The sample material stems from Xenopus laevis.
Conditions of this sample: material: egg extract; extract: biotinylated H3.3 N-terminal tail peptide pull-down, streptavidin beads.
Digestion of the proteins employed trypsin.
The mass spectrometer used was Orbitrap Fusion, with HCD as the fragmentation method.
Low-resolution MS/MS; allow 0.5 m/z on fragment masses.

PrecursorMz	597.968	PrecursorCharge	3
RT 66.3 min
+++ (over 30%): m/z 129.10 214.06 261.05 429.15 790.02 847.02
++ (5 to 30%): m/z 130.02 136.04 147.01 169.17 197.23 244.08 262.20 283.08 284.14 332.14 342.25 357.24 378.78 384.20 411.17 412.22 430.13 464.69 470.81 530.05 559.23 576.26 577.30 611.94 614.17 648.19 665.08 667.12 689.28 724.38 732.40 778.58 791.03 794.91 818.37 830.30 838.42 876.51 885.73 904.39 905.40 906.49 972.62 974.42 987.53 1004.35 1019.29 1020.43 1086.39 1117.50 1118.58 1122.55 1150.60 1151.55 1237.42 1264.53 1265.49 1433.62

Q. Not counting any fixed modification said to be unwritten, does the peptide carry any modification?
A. No.

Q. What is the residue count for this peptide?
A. A total of 15 residues.

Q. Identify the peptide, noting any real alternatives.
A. VNMDNRLMELFPANK - 0.99

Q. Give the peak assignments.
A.
147.01	y1
261.05	y2
332.14	y3
429.15	y4
576.26	y5
689.28	y6
818.37	y7
667.12	y11²⁺
724.38	y12²⁺
790.02	y13²⁺
847.02	y14²⁺
214.06	b2
974.42	b8
129.10	y1-H2O
244.08	y2-NH3
411.17	y4-H2O
412.22	y4-NH3
559.23	y5-NH3
1086.39	b9-NH3
430.13	y4 isotope

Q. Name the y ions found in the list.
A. y1, y2, y3, y4, y5, y6, y7, y11, y12, y13 and y14.

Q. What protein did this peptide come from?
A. eIF5-mimic protein 2 (bzw1, Q8AVM7), residues 209 to 223; number of other genes with the same peptide: 1.